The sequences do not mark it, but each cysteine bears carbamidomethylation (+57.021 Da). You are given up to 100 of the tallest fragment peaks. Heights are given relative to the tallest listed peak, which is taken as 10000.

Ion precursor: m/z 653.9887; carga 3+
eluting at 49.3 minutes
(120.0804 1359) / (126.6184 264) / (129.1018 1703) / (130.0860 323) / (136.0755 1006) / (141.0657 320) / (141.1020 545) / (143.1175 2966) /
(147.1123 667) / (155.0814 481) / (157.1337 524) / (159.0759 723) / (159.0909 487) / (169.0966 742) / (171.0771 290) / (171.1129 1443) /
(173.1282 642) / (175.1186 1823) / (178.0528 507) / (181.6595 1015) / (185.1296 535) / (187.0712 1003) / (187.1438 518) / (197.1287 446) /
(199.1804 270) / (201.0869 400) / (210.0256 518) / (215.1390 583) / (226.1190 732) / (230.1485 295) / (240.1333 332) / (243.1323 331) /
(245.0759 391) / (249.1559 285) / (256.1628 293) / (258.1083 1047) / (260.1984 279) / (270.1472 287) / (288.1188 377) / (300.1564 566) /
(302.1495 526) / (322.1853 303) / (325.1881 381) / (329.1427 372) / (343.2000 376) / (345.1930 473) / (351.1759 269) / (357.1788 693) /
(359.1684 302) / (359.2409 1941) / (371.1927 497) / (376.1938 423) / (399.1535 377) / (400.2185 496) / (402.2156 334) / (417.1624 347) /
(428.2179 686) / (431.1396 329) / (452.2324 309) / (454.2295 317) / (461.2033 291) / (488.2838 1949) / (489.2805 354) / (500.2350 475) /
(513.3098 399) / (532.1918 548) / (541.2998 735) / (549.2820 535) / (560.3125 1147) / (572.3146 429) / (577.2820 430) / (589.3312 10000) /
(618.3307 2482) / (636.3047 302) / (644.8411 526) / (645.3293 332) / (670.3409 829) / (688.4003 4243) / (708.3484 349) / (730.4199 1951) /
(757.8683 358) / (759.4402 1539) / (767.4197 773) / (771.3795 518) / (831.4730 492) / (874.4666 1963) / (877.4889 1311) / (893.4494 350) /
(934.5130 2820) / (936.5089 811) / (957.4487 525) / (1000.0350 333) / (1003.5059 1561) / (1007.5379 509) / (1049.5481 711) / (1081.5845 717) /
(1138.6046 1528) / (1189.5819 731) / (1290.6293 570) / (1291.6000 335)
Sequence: AVADALETGEEDAVTEALR (confident, 99%)
Elemental formula: C81H134N22O34; Mass error: +0.5 ppm; Intensity explained: 52%; Backbone bonds with an ion: 14 of 18; Protein: Chaperone Ric-8A (Ric8a, Q3TIR3); Taxon: Mus musculus; Order not fixed by the main ion series: A1-V2, A3-D4, G9-E10, A17-L18
Fragment assignments: 175.1186 is y(1)+; 359.2409 is y(3)+; 488.2838 is y(4)+; 589.3312 is y(5)+; 688.4003 is y(6)+; 759.4402 is y(7)+; 874.4666 is y(8)+; 1003.5059 is y(9)+; 1189.5819 is y(11)+; 1290.6293 is y(12)+; 171.1129 is b(2)+; 357.1788 is b(4)+; 428.2179 is b(5)+; 541.2998 is b(6)+; 670.3409 is b(7)+; 771.3795 is b(8)+; 957.4487 is b(10)+; 757.8683 is y(14)-H2O++; 143.1175 is a(2)+; 400.2185 is a(5)+; 141.0657 is int. TG-H2O; 157.1337 is int. AL-CO; 159.0759 is int. TG; 185.1296 is int. AL; 187.0712 is int. AD; 201.0869 is int. EA; 215.1390 is int. LE-CO; 243.1323 is int. LE; 245.0759 is int. ED; 258.1083 is int. ADA; 288.1188 is int. ETG; 300.1564 is int. DAL; 371.1927 is int. ADAL; 417.1624 is int. ETGE; 431.1396 is int. GEED
Probable second peptide in the scan: APGFGFGIAISGGR [z=2] - 169.0966 is b(2)+; 226.1190 is b(3)+; 376.1938 is y(4)+; 489.2805 is y(5)+; 560.3125 is y(6)+; 577.2820 is b(6)+; 730.4199 is y(8)+; 877.4889 is y(9)+; 934.5130 is y(10)+; 1081.5845 is y(11)+; 1138.6046 is y(12)+

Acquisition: Species: Mus musculus. Sample conditions: material: keratinocytes; genotype: Cre-inducible TurboID-MAP3K1 transgenic. The protease used was trypsin. Instrument: Orbitrap Eclipse; fragmentation: HCD.